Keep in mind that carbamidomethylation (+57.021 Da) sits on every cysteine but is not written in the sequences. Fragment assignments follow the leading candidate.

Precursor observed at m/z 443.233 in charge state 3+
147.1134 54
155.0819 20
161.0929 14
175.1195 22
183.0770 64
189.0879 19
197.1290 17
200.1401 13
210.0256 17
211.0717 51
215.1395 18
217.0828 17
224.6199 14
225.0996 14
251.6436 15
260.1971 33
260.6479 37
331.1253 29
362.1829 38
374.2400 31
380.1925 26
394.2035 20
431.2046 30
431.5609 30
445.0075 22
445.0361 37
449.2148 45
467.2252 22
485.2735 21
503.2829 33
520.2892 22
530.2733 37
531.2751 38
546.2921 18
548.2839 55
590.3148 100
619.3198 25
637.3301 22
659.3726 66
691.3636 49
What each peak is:
147.11 → y1
260.20 → y2
374.24 → y3
503.28 → y4
590.31 → y5
691.36 → y6
380.19 → b3
467.23 → b4
637.33 → b6
485.27 → y4-H2O
362.18 → b3-H2O
449.21 → b4-H2O
548.28 → b5-H2O
619.32 → b6-H2O
215.14 → a2
161.09 → int(TS-CO)
189.09 → int(TS)
217.08 → int(SE)
225.10 → int(HS)
331.13 → int(SEN)
Likeliest peptide: ELHSVATSENLK
Reliability: 0.99
Lower-ranked matches: none close
Mods: none
Calculated monoisotopic mass: 1326.6779 Da
Explained intensity: 53%
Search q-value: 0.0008
Species: Chlamydomonas reinhardtii
Neutral mass: 1326.677 Da
Order not fixed by the main ion series: E1-H3, V5-A6

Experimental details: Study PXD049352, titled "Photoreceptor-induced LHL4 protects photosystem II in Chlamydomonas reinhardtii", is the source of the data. The origin of the sample is Chlamydomonas reinhardtii. Protease for the digest: trypsin. These spectra were measured on Orbitrap Exploris 480.